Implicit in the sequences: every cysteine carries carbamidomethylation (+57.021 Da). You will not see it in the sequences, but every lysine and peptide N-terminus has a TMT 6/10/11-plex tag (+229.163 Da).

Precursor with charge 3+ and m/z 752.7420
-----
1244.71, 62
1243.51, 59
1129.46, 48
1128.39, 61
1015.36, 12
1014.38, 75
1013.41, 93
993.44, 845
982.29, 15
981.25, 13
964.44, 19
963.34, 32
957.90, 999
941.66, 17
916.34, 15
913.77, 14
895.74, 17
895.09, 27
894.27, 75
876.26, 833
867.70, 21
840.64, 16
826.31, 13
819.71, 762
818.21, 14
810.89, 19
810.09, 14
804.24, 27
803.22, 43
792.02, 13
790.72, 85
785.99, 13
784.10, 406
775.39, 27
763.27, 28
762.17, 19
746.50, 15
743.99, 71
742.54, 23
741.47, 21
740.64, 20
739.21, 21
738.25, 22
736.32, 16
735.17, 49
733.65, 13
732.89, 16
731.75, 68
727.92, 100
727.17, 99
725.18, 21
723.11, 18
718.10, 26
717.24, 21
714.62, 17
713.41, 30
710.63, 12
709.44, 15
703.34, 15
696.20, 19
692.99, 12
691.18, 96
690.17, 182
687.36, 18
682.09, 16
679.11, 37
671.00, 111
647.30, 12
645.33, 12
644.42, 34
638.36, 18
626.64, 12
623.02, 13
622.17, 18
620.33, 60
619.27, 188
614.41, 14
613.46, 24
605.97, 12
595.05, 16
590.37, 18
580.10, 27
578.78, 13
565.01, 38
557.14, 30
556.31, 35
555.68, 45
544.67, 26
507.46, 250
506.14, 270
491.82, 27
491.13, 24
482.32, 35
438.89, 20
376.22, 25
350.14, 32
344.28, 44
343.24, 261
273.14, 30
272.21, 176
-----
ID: LDVSSYSFDPLLALYAPR (99%)
PTMs: only the fixed ones
Elemental formula: C103[13C]4H163N22[15N]O30
Precursor error: +0.0 ppm
Matched intensity: 76%
Backbone bonds with an ion: 10 of 17
Source protein: U7 snRNA-associated Sm-like protein LSm11 (Lsm11, Q8BUV6)
Precursor neutral mass: 2255.204 Da
Labelled peaks: y2 272.21, b1 or y3 343.24, y4 506.14, y9 2+ 507.46, y5 619.27, y5 iso1 620.33, b4 644.42, b4 iso1 645.33, b10 2+ 671.00, y6 690.17, y6 iso1 691.18, b11 2+ 727.17, y13 2+ 763.27, b12 2+ 784.10, b13 2+ 819.71, b14 2+ 876.26, b6 894.27, b6 iso1 895.09, y17 2+ or b15 2+ 957.90, b7-H2O 963.34, b7-H2O iso1 964.44, b16 2+ 993.44, y9 1013.41, y9 iso1 1014.38, b9 1243.51

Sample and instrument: Organism(s): Mus musculus. The digestion used trypsin. Which fragmentation method? CID. MS2 resolution: low (0.5 m/z tolerance).